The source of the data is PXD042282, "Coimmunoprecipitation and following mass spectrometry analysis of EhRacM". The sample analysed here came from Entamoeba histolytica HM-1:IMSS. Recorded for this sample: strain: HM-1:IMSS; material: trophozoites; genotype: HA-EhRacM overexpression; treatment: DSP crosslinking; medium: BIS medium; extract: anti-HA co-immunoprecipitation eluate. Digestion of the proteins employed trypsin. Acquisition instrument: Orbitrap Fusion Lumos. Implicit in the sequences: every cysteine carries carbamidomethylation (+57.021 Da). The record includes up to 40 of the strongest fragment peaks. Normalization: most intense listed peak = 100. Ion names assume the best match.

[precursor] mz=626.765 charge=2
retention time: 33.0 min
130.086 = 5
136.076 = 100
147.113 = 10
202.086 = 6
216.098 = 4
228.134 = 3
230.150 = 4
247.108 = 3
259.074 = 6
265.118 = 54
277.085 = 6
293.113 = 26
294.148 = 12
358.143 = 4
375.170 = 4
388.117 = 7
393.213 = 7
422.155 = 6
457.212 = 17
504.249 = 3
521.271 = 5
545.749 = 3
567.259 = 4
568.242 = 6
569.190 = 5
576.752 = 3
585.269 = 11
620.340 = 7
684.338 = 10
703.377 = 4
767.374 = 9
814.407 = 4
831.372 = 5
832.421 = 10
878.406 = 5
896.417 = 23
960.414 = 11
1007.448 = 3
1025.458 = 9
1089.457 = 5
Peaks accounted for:
136.076 → Y immonium
265.118 → a2
293.113 → b2
896.417 → y7-CH4SO
457.212 → y3
294.148 → y2
585.269 → y4
960.414 → y7
684.338 → y5
147.113 → y1
767.374 → y6-CH4SO
1025.458 → y8-CH4SO
393.213 → y3-CH4SO
620.340 → y5-CH4SO
259.074 → int EM[Oxidation]-H2O
568.242 → y4-NH3
422.155 → b3
277.085 → int EM[Oxidation]
1089.457 → y8
130.086 → y1-NH3
521.271 → y4-CH4SO
569.190 → b4
831.372 → y6
375.170 → int M[Oxidation]VQ
567.259 → y4-H2O
230.150 → y2-CH4SO
247.108 → int M[Oxidation]V
228.134 → int VQ
Assignment: YEEM[Oxidation]VQYM[Oxidation]K
Confidence in the match: 99%
Chemical formula: C54H81N11O19S2; Monoisotopic mass: 1251.5152 Da; Bonds covered: 8 of 8; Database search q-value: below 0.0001; Taxon: Entamoeba histolytica; Neutral mass: 1251.515 Da; Order taken from the database: none